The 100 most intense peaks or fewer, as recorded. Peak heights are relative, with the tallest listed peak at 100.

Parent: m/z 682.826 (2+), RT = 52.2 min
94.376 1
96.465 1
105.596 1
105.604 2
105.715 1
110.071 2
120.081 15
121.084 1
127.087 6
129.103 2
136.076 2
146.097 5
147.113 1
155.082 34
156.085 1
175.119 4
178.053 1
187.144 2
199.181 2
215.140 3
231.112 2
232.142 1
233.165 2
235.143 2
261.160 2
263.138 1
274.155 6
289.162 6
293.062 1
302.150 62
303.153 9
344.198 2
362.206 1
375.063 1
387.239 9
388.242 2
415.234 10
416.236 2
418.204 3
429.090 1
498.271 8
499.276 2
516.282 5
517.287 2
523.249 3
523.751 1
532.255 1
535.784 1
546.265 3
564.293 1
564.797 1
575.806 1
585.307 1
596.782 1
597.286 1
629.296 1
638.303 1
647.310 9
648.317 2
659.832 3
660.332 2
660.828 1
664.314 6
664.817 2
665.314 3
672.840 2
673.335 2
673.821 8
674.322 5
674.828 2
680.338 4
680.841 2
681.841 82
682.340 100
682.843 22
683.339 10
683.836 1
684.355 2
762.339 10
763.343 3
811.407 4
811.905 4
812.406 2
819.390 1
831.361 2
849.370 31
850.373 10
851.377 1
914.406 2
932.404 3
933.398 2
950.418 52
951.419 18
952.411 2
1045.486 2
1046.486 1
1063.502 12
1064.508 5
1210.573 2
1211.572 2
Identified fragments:
imm F	120.081
imm F isotope	121.084
a2	127.087
b2	155.082
b2 isotope	156.085
y1	175.119
LT-CO internal	187.144
LT internal	215.140
y2	232.142
FL-CO internal	233.165
FL internal	261.160
a3	274.155
y3	289.162
b3	302.150
b3 isotope	303.153
FLT-H2O internal	344.198
FLT internal	362.206
a4	387.239
a4 isotope	388.242
b4	415.234
b4 isotope	416.236
y4	418.204
b5-H2O	498.271
b5-H2O isotope	499.276
b5	516.282
b5 isotope	517.287
y10-H2O^2+	523.249
y10-H2O^2+ isotope	523.751
y10^2+	532.255
y5	546.265
b6-H2O	585.307
y11-H2O^2+	596.782
y11-H2O^2+ isotope	597.286
y6-H2O	629.296
y6	647.310
y6 isotope	648.317
p-H2O^2+	673.821
p-H2O^2+ isotope	674.322
p-H2O^2+ 2nd isotope	674.828
y7	762.339
y7 isotope	763.343
b8	819.390
y8-H2O	831.361
y8	849.370
y8 isotope	850.373
y8 2nd isotope	851.377
y9-H2O	932.404
y9	950.418
y9 isotope	951.419
y10-H2O	1045.486
y10-H2O isotope	1046.486
y10	1063.502
y10 isotope	1064.508
y11	1210.573
y11 isotope	1211.572
Assignment: (+26)-AGFLTSDTQEGGR, probable, 90%
Mods: an acetaldehyde adduct on the N-terminus; Monoisotopic mass: 1363.6368 Da; Intensity explained: 57%; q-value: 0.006; Observed mass: 1363.637 Da; Order taken from the database: A1-G2

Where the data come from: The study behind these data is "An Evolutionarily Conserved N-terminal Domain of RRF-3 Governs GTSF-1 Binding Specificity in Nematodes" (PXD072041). Species listed for the study: Caenorhabditis briggsae and Pristionchus pacificus. Proteolysis was carried out with trypsin. MS instrument: Q Exactive Plus | fragmentation: HCD.